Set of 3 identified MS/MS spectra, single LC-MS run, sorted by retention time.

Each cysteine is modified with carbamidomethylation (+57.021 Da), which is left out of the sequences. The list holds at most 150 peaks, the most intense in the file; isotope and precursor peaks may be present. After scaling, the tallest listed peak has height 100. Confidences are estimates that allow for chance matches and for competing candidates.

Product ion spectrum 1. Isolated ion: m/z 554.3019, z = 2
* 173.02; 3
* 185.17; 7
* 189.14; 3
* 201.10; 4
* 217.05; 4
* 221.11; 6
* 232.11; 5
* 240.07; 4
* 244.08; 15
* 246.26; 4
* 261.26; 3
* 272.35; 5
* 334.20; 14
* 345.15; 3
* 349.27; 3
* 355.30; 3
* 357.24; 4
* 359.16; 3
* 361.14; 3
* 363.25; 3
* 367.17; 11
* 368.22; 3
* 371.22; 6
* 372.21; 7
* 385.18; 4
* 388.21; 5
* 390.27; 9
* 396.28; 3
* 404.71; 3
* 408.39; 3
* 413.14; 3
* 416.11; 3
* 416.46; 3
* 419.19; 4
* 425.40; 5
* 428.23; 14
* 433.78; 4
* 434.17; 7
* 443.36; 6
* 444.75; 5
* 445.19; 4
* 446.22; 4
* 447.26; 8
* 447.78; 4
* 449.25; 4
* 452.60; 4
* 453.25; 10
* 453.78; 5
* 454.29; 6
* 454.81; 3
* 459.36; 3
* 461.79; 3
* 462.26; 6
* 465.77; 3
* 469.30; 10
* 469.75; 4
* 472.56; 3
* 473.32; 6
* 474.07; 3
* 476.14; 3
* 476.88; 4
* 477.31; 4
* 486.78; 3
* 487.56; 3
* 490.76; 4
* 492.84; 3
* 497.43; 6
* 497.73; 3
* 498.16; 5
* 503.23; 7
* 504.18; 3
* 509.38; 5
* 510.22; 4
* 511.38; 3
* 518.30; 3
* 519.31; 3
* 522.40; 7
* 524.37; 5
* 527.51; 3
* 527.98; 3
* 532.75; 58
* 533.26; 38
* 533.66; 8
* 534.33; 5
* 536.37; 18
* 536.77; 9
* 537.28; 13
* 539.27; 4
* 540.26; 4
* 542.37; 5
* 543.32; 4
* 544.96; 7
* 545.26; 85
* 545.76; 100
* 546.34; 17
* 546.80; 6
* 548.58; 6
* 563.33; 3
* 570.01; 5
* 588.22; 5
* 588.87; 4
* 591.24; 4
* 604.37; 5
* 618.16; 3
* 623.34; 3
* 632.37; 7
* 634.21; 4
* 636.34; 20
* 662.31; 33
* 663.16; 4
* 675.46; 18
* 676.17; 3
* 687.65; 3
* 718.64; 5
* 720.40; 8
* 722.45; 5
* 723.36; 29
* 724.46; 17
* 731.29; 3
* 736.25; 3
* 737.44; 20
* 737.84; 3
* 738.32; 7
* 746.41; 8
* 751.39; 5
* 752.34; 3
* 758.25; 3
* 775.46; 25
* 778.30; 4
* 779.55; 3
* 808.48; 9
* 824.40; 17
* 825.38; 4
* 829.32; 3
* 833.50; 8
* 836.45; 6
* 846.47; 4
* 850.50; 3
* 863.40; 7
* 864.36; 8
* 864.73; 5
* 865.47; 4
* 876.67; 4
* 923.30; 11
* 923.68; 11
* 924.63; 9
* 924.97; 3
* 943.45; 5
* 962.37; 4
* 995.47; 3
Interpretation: LASLSYTQPK
Assignment confidence: 0.99
Share of listed intensity explained: 21% | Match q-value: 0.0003 | Protein match: ubiquitinyl hydrolase 1 (AB1Y20_005685, A0AB34J6H3) | Protein's organism: Prymnesium parvum
Fragment assignments: [(185.17, "b2"), (244.08, "y2 or a3"), (367.17, "b4-H2O"), (368.22, "b4-H2O+i"), (372.21, "y3"), (385.18, "b4"), (473.32, "y4"), (545.76, "precursor-H2O²⁺"), (636.34, "y5"), (723.36, "y6"), (724.46, "y6+i"), (846.47, "b8-H2O"), (864.36, "b8"), (923.30, "y8")]

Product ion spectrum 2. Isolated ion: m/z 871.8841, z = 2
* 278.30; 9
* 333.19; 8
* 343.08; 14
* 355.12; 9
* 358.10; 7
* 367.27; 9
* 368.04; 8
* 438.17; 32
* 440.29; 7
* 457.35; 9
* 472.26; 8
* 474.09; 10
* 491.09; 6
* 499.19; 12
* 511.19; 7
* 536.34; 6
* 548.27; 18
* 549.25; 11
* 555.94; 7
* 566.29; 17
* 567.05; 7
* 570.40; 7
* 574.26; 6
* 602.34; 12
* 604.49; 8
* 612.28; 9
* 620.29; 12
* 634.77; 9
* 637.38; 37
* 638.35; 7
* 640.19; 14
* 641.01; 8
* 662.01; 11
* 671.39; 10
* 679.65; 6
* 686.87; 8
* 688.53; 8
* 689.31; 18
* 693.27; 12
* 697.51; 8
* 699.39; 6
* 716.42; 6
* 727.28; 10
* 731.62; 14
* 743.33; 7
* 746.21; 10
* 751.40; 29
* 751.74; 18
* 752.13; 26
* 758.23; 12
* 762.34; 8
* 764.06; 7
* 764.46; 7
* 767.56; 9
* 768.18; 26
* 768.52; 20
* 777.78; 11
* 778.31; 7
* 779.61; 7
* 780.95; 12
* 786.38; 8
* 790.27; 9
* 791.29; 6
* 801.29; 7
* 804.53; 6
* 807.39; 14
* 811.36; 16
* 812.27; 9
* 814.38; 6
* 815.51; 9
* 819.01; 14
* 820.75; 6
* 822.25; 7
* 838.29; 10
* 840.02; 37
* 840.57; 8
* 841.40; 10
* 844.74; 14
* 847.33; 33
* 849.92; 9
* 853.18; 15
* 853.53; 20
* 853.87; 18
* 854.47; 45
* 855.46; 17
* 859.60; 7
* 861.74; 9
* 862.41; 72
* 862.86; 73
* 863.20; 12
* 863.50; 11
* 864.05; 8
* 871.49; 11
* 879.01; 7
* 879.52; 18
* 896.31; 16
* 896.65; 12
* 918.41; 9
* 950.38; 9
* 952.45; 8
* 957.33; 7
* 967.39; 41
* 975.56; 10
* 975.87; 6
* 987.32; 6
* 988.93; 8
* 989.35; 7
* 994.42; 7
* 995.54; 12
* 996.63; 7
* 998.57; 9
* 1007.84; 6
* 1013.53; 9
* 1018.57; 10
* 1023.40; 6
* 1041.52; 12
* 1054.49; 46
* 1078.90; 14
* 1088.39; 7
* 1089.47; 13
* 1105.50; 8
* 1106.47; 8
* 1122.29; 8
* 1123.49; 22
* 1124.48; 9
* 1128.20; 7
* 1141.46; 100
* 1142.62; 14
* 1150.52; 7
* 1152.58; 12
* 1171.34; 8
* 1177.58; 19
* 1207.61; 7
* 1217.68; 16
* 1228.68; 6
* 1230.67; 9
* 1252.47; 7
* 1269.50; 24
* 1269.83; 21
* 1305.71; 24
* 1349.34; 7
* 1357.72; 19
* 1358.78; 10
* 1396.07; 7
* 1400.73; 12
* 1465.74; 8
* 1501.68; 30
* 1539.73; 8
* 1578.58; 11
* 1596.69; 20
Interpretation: LQTMQSSAQMAQCMK
Assignment confidence: 0.99
Share of listed intensity explained: 41% | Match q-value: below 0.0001 | Protein match: Charged multivesicular body protein 2a (AB1Y20_000152, A0AB34K9M7) | Protein's organism: Prymnesium parvum
Fragment assignments: [(278.30, "y2"), (343.08, "b3"), (438.17, "y3"), (457.35, "b4-NH3"), (474.09, "b4"), (548.27, "y4-H2O"), (566.29, "y4"), (574.26, "a5"), (602.34, "b5"), (620.29, "y5-NH3"), (637.38, "y5"), (638.35, "y5+i"), (671.39, "b6-H2O"), (689.31, "b6"), (751.40, "y13²⁺ or y6-NH3"), (768.18, "y6"), (815.51, "y14²⁺"), (847.33, "b8"), (862.86, "precursor-H2O²⁺"), (896.31, "y7"), (950.38, "y8-NH3"), (957.33, "b9-H2O"), (967.39, "y8"), (975.56, "b9"), (1054.49, "y9"), (1088.39, "b10-H2O"), (1089.47, "b10-NH3"), (1123.49, "y10-H2O"), (1124.48, "y10-H2O+i"), (1141.46, "y10"), (1142.62, "y10+i"), (1177.58, "b11"), (1252.47, "y11-NH3"), (1269.50, "y11"), (1305.71, "b12"), (1400.73, "y12"), (1465.74, "b13"), (1501.68, "y13"), (1578.58, "b14-H2O"), (1596.69, "b14")]

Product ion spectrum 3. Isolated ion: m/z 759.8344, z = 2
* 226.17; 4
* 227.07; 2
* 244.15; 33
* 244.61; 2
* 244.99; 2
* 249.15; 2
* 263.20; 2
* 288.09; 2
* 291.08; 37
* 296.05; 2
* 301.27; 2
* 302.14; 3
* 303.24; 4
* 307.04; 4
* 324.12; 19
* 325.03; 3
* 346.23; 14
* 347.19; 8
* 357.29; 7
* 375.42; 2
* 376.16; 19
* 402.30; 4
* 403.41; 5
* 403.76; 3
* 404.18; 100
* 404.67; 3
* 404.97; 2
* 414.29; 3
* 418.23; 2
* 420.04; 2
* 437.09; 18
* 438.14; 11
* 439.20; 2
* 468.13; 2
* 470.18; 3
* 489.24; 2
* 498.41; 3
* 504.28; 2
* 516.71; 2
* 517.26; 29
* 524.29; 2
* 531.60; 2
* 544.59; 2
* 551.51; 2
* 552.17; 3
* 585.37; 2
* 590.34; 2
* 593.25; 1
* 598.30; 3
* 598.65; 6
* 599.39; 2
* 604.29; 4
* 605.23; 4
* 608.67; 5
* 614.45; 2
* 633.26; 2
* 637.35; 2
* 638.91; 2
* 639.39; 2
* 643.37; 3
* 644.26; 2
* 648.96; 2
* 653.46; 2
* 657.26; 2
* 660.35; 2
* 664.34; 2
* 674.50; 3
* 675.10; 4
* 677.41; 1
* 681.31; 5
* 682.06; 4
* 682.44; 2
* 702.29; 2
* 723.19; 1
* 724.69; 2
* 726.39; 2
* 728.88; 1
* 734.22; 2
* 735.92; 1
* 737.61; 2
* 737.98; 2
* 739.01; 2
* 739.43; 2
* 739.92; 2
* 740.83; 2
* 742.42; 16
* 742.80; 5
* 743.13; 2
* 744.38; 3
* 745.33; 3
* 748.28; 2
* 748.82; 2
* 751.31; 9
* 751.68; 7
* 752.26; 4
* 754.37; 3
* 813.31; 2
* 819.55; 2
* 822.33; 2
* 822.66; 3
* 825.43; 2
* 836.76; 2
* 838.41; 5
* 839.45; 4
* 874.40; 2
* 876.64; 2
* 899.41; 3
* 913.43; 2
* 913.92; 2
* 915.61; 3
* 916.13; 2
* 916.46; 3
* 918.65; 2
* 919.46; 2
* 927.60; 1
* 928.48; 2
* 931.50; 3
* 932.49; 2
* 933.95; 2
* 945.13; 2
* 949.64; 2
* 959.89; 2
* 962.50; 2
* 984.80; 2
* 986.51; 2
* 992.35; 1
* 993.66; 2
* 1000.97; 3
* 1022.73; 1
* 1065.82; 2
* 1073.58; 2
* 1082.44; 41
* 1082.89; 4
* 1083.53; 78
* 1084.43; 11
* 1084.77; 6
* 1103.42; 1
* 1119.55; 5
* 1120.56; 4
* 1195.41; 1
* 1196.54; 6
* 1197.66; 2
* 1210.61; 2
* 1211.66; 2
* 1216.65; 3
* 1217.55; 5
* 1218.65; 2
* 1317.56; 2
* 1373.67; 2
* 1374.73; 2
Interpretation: YCIPFSFGEDQR
Assignment confidence: 0.99
Share of listed intensity explained: 31% | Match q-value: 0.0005 | Protein match: Protein kinase domain-containing protein (AB1Y20_001754, A0AB34KEG3) | Protein's organism: Prymnesium parvum
Fragment assignments: [(296.05, "a2"), (303.24, "y2"), (324.12, "b2"), (376.16, "y6²⁺"), (437.09, "b3"), (517.26, "b4-NH3"), (598.30, "y10²⁺"), (604.29, "y5"), (681.31, "b5"), (751.31, "y6"), (838.41, "y7"), (1082.44, "y9"), (1083.53, "b9-H2O"), (1084.43, "b9-H2O+i")]

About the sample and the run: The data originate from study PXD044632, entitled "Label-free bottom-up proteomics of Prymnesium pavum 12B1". Sample organism: Prymnesium parvum. The sample: strain: 12B1; material: lyophilized cell pellet; extract: tryptic peptides (urea/SDS lysate). The protease here was trypsin. The instrument was Orbitrap Fusion, and the fragmentation method was CID. Fragment m/z values are accurate only to about 0.5.